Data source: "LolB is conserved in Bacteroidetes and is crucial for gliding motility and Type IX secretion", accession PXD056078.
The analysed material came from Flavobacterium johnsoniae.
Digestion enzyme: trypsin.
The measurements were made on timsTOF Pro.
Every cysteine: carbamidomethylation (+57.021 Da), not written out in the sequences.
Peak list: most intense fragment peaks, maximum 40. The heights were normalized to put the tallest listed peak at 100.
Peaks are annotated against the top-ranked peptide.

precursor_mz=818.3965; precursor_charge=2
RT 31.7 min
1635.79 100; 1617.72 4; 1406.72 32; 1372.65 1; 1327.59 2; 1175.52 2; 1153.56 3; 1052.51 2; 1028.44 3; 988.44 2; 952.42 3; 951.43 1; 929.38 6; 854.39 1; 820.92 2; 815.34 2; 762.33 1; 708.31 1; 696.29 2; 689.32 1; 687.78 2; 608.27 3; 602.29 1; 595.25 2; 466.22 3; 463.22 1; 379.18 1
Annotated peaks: y10 at 1153.56 | y12 at 1406.72 | b7 at 854.39 | b12-NH3++ at 708.31 | precursor at 1635.79
Peptide candidates: {"NDPRQENLGFNFGK": "60%"}
Precursor neutral mass: 1634.778 Da